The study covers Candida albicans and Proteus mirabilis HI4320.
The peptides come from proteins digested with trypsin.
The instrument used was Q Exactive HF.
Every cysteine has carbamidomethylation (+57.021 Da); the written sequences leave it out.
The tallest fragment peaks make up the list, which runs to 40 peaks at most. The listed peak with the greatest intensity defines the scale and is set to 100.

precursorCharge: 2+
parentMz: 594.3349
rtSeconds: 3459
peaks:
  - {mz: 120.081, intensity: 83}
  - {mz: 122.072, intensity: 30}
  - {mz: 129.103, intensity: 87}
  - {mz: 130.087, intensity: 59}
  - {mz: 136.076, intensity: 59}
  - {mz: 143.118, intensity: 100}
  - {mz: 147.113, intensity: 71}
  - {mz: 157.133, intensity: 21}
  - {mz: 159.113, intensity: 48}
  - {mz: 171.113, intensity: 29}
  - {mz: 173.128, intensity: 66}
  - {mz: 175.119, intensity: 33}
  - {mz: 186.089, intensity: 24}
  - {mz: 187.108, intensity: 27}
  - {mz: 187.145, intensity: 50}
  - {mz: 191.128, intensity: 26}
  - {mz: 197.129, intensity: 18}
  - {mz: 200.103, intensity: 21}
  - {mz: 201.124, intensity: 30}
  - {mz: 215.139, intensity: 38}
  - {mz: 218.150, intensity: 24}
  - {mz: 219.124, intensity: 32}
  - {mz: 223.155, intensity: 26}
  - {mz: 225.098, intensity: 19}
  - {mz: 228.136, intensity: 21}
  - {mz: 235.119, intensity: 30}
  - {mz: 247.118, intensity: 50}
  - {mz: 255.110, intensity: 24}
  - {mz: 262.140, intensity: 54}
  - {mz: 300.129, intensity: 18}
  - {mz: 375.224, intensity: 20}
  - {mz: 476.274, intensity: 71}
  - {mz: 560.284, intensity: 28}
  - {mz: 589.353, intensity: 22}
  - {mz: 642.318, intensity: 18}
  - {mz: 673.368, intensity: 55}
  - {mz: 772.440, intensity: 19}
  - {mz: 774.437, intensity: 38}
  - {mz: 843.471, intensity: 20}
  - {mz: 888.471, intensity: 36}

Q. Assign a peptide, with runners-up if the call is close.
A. VSLNGQITLDK
Estimated probability: 99%
Runners-up: none close

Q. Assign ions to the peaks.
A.
147.113	y1 +K
262.140	y2 +D
375.224	y3 +L
476.274	y4 +T
589.353	y5 +I
774.437	y7 +GQ
888.471	y8 +N
187.108	b2 +VS
129.103	y1-H2O
130.087	y1-NH3
159.113	a2
300.129	int(NGQ)